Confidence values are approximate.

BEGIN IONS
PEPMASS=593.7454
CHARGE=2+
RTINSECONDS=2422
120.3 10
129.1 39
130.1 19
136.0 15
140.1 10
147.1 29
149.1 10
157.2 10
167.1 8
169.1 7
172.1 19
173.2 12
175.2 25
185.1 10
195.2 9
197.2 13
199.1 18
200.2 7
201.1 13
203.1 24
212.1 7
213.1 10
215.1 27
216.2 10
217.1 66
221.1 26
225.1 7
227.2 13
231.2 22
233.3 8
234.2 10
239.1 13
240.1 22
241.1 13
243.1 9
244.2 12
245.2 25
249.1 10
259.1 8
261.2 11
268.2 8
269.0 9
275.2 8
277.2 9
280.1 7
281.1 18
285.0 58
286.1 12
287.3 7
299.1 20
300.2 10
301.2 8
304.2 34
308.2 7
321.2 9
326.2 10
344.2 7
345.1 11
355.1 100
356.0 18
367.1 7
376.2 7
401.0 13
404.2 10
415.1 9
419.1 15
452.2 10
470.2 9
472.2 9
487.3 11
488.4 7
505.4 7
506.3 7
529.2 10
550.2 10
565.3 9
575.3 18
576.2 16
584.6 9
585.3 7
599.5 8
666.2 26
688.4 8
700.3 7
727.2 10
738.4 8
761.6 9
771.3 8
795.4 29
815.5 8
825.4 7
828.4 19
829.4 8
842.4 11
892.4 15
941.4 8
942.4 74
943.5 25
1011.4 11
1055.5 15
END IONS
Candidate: MLFEC[+57.0215]SDER - near certain, 99%
Formula: C48H75N13O18S2
Precursor error: -2.7 ppm
Cleavages seen: 8 of 8
Source protein: Kinesin-associated protein 3 (KIFAP3, Q92845)
Organism: Homo sapiens
Precursor neutral mass: 1185.476 Da
Peak annotations: 157.2 [y1-H2O], 175.2 [y1], 217.1 [a2], 227.2 [b2-H2O], 245.2 [b2], 304.2 [y2], 419.1 [y3], 506.3 [y4], 666.2 [y5], 795.4 [y6], 942.4 [y7], 943.5 [y7 13C], 1055.5 [y8]

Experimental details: The specimen is from Homo sapiens. Conditions of this sample: run type: fraction series; strain: HCCLM3; material: cultured cells; health: hepatocellular carcinoma; medium: DMEM with 10% fetal bovine serum; extract: whole-cell lysate tryptic peptides, high-pH reversed-phase fractionated; fraction: 1. Enzymatic digestion was performed using trypsin. For these measurements the instrument was Q Exactive HF and fragmentation was done by HCD. Fragments were measured at unit resolution, so match them within 0.5 m/z.